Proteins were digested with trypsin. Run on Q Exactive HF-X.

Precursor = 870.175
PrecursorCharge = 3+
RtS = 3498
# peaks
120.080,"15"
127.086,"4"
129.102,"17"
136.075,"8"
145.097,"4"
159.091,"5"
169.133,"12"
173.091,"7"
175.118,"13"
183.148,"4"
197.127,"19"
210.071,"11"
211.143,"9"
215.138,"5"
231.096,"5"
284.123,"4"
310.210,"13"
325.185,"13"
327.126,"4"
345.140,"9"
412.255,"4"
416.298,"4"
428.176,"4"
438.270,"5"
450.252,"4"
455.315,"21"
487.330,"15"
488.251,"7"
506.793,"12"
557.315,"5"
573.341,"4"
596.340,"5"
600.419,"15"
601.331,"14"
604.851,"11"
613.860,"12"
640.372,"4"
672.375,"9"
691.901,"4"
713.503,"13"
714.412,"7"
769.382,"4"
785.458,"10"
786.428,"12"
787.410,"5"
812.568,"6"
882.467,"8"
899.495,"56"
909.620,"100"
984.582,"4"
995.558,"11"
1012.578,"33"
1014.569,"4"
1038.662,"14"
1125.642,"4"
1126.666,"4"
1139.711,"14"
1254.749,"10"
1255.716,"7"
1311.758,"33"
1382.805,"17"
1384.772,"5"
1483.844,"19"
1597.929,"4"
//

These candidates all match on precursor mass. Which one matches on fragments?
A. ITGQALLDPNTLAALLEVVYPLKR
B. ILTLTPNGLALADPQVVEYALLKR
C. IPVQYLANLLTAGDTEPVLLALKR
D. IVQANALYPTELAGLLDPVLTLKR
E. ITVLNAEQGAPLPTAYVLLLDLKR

Best fit: C
Count the b and y ions that match: 3 for A, 3 for B, 22 for C, 4 for D and 3 for E.

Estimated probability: 95%
Also possible: PIVQYLANLLTAGDTEPVLLALKR - 5%
Matched peaks, assuming the first: [(136.075, "imm. Y"), (145.097, "internal-TA-CO"), (169.133, "internal-PV-CO"), (173.091, "internal-TA"), (175.118, "y1"), (183.148, "a2"), (197.127, "internal-PV"), (211.143, "b2"), (215.138, "internal-LT"), (231.096, "internal-TE"), (310.210, "b3"), (325.185, "internal-PVQ"), (345.140, "internal-TAGD"), (412.255, "internal-LANL"), (416.298, "y3"), (438.270, "b4"), (455.315, "y8(2+)"), (487.330, "y4"), (488.251, "internal-PVQY"), (573.341, "a5"), (600.419, "y5"), (601.331, "b5"), (691.901, "y13(2+)"), (713.503, "y6"), (714.412, "b6"), (785.458, "b7"), (812.568, "y7"), (882.467, "b8-NH3"), (899.495, "b8"), (909.620, "y8"), (984.582, "a9"), (995.558, "b9-NH3"), (1012.578, "b9"), (1038.662, "y9"), (1139.711, "y10"), (1311.758, "y12"), (1382.805, "y13"), (1483.844, "y14")]